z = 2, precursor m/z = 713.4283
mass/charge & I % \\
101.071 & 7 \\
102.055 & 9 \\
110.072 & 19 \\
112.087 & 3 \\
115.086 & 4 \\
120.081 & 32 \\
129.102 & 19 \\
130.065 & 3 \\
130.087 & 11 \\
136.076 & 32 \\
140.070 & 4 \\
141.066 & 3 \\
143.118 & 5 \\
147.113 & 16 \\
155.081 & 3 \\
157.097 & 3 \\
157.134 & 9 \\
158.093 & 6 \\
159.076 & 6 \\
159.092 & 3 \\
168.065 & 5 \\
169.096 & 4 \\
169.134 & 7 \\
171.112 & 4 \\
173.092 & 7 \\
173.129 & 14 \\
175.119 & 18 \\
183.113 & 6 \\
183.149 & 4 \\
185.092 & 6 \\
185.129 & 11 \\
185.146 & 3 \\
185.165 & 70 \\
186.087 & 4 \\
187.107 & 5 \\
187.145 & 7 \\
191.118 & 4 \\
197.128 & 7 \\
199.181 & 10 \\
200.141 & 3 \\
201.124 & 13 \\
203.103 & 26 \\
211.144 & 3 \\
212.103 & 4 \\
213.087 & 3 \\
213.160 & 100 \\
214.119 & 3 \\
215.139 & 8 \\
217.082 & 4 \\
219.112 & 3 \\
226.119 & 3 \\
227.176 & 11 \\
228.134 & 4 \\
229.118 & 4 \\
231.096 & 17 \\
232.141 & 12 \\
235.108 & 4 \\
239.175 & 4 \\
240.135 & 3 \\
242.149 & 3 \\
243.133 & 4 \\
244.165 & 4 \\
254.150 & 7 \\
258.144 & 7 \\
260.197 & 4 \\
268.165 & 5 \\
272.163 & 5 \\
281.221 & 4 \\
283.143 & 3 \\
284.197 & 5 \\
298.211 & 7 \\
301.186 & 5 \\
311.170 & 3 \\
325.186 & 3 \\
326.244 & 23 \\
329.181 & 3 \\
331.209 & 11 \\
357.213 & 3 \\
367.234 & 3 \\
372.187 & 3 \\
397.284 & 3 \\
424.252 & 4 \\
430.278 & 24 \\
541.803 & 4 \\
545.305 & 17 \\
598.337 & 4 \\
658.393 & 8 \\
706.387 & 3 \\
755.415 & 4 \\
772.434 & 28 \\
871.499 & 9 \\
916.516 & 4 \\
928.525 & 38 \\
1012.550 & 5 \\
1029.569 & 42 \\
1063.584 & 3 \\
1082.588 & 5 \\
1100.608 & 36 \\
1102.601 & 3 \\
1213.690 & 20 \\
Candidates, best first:
1. VLLATGVNIDVVGR (prob. 0.99)
Bonds covered: 12 of 13 | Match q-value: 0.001 | Cleavage: one end was not made by the enzyme
Identified fragments: 112.087 immonium R-NH3, 129.102 GV-CO internal, 141.066 TG-H2O internal, 155.081 AT-H2O internal, 157.097 GV internal, 157.134 LA-CO internal, 158.093 y1-NH3, 159.076 TG internal, 173.092 AT internal, 175.119 y1, 185.129 LA internal, 185.165 a2, 199.181 LL-CO internal, 200.141 NI-CO internal, 201.124 ID-CO internal, 213.160 b2, 214.119 VN internal, 227.176 LL internal, 228.134 NI internal, 229.118 ID internal, 232.141 y2, 240.135 TGV-H2O internal, 258.144 TGV internal, 298.211 LLA internal, 326.244 b3, 329.181 ATGV internal, 331.209 y3, 372.187 TGVN internal, 397.284 b4, 430.278 y4, 541.803 y11-H2O 2+, 545.305 y5, 658.393 y6, 772.434 y7, 871.499 y8, 928.525 y9, 1012.550 y10-NH3, 1029.569 y10, 1082.588 y11-H2O, 1100.608 y11, 1213.690 y12

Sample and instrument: The study covers Caenorhabditis elegans and Homo sapiens. The proteins were cleaved with trypsin. For these measurements the instrument was Q Exactive HF and fragmentation was done by HCD.